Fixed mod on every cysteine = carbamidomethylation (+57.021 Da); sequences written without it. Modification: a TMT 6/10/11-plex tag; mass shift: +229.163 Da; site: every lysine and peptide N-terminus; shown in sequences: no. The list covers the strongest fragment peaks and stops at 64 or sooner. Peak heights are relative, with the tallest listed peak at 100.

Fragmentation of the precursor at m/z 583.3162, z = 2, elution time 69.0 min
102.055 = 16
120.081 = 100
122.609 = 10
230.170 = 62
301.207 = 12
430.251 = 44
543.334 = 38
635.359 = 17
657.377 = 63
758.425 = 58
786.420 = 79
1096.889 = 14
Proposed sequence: AELNEFLT
Certainty: confident
Close rivals: none close
Modifications: only the fixed ones
Elemental formula: C50[13C]4H85N10[15N]O17
Mass error: -4.4 ppm
Matched intensity: 92%
Bond coverage: 5 of 7
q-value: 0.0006
Protein's organism: Danio rerio
Observed mass: 1164.618 Da
Annotated peaks: 102.055 -> y1-H2O; 120.081 -> imm F; 230.170 -> tag ion; 301.207 -> b1; 430.251 -> b2; 543.334 -> b3; 657.377 -> b4; 758.425 -> a5; 786.420 -> b5

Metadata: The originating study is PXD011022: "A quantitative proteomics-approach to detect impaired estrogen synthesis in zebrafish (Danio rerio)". Sample from Danio rerio. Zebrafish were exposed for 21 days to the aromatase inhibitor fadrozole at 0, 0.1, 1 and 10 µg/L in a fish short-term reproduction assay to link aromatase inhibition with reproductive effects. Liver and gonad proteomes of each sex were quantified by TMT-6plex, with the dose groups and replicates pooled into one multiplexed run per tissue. Sample details: material: liver; time: 21 days exposure. Proteolysis was carried out with trypsin. The peptides were measured on Q Exactive.